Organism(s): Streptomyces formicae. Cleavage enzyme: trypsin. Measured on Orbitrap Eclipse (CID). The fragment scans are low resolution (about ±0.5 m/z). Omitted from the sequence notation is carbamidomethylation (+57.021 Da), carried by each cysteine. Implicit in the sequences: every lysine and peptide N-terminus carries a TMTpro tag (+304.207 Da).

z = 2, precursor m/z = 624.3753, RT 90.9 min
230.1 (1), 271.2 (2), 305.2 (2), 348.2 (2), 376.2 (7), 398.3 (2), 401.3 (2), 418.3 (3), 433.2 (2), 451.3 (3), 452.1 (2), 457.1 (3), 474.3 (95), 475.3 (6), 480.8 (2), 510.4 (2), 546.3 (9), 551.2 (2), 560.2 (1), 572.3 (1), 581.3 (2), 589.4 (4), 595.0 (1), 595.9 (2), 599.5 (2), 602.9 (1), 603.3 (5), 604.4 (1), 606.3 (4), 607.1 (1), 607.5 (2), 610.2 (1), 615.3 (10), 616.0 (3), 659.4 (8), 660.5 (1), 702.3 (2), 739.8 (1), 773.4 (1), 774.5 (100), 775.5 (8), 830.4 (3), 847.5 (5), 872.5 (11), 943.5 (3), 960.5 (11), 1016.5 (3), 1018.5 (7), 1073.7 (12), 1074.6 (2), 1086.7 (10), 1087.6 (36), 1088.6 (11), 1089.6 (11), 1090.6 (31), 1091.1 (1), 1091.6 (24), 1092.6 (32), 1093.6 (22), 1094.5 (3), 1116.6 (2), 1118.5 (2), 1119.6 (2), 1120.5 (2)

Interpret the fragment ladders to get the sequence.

At charge 2+, a precursor m/z of 624.3753 gives a neutral mass of 1246.736 Da.

y ladder as read from the C-terminus, with water plus a proton (19.018) as the base:
y? 474.3: +455.3 = an unread stretch
y? 589.4: +115.1 = D
y? 702.3: +112.9 = L/I
y? 872.5: +170.2 = a gap that fits A + V, or G + L/I (order open)
Step from the last y ion to MH+: 375.2 = A with the terminal +304.21

b ions, from the N-terminus, starting at a proton (1.007):
b1 376.2: +375.2 = A with the terminal +304.21
b2 433.2: +57.0 = G
b3 546.3: +113.1 = L/I
b4 659.4: +113.1 = L/I
b5 774.5: +115.1 = D
b6 960.5: +186.0 = W
b7 1073.7: +113.2 = L/I
From the last b ion to the whole peptide (MH+ - H2O): 156.0 = R

The match is AGIIDWLR (calculated mass 1246.736 Da). The masses do not tell L from I, so that choice is not read from the ladders.

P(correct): 99%
Fragment ions: 376.2 is b1, 433.2 is b2, 474.3 is y3, 475.3 is y3 isotope, 546.3 is b3, 589.4 is y4, 615.3 is precursor-H2O++, 659.4 is b4, 660.5 is b4 isotope, 702.3 is y5, 774.5 is b5, 775.5 is b5 isotope, 872.5 is y7, 943.5 is b6-NH3, 960.5 is b6, 1073.7 is b7, 1074.6 is b7 isotope